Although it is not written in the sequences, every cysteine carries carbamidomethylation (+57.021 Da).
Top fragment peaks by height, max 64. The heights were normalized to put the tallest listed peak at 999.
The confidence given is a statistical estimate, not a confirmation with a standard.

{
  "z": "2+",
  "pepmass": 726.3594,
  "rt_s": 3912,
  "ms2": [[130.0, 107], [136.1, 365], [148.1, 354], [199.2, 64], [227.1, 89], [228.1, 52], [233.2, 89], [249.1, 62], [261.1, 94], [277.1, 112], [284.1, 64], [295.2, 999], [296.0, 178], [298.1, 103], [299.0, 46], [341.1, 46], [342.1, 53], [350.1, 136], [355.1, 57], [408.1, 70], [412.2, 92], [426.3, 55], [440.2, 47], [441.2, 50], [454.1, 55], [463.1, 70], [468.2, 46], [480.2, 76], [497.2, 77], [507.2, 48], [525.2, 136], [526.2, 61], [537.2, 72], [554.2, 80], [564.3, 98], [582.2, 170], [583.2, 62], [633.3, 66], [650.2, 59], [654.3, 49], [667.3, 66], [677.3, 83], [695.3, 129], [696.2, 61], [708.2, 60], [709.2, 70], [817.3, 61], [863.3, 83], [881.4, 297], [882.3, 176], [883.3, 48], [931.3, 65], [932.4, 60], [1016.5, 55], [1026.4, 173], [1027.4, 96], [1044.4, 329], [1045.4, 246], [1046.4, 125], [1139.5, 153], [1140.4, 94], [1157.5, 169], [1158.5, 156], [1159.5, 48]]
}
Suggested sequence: LGGPEAGLGEYLFE (0.99)
PTMs: none
Calculated monoisotopic mass: 1450.6980 Da
Error: +4.3 ppm
Explained intensity: 68%
Bond coverage: 9 of 13
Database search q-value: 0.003
Peaks accounted for:
  148.1 y1
  295.2 y2
  408.1 y3
  228.1 b3
  454.1 b5
  525.2 b6
  582.2 b7
  695.3 b8
  881.4 b10
  1044.4 b11
  1157.5 b12
  130.0 y1-H2O
  507.2 b6-H2O
  564.3 b7-H2O
  677.3 b8-H2O
  863.3 b10-H2O
  1026.4 b11-H2O
  1139.5 b12-H2O
  426.3 a5
  497.2 a6
  1016.5 a11
  554.2 a7 or y4-NH3
  136.1 Imm-Y
  526.2 b6 13C
  583.2 b7 13C
  696.2 b8 13C
  882.3 b10 13C
  1027.4 b11-H2O 13C
  1045.4 b11 13C
  1140.4 b12-H2O 13C
  1158.5 b12 13C

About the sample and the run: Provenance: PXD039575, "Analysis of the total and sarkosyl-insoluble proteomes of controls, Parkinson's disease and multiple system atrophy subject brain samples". The analysed material came from Homo sapiens. Protease for the digest: trypsin. How were the spectra acquired? On Orbitrap Fusion Lumos, using HCD. Low-resolution MS/MS; allow 0.5 m/z on fragment masses.